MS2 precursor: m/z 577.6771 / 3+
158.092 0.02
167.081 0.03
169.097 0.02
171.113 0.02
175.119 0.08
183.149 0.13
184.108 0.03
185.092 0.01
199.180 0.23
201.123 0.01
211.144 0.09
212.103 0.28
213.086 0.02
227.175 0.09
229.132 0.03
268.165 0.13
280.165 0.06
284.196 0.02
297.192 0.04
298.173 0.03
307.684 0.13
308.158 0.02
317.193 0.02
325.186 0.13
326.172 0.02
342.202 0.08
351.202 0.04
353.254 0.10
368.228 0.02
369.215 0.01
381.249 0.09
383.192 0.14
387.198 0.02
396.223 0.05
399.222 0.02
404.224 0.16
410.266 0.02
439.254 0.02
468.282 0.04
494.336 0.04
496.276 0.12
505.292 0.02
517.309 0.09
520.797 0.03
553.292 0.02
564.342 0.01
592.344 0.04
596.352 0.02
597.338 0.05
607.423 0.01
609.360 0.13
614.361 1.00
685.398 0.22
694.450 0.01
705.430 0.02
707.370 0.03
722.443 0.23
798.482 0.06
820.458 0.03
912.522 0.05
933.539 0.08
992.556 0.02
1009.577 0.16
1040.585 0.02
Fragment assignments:
y1+ 175.12
y3+ 317.19
y4+ 404.22
y5+ 517.31
y6+ 614.36
y6++ 307.68
y7+ 685.40
y8+ 798.48
y9+ 912.52
y10+ 1009.58
y10++ 505.29
b2+ 227.18
b3+ 342.20
b4+ 439.25
b6+ 609.36
b7+ 722.44
b9+ 933.54
y1-NH3+ 158.09
y2-NH3+ 229.13
y4-NH3+ 387.20
y6-H2O+ 596.35
y6-NH3+ 597.34
y10-NH3+ 992.56
a2+ 199.18
a7+ 694.45
internal AP 169.10
internal LG 171.11
internal PL-CO 183.15
internal PN-CO 184.11
internal DP-CO 185.09
internal LS 201.12
internal PL 211.14
internal PN 212.10
internal DP 213.09
internal PLG 268.17
internal PLS-H2O 280.17
internal LGI 284.20
internal PLS 298.17
internal IPN 325.19
internal IDP 326.17
internal APLS 369.22
internal PLGI 381.25
internal DPLG 383.19
internal PNIA 396.22
internal PLGIPN 592.34
Proposed sequence: LIDPLGIPNIAPLSAAR
Confidence in the match: 0.99
Next best: none
Modified residues: none | Molecular formula: C79H135N21O22 | Intensity explained: 87% | Neutral mass: 1730.009 Da | Order not shown by the fragments: L5-G6

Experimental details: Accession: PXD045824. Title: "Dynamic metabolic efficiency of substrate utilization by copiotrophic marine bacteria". Species in the dataset: Alteromonas macleodii and Ruegeria pomeroyi DSS-3. Protein extracts, tryptic digest; trap and C18 Reprosil-Gold nanoLC column, 190 min formic acid/acetonitrile gradient; Orbitrap Fusion, orbitrap MS1 at 240000 resolution, data-dependent ion-trap MS/MS, label-free. Sample conditions: strain: DSS-3; material: cells; medium: glucose + acetate. For digestion, trypsin was used. The instrument was Orbitrap Fusion.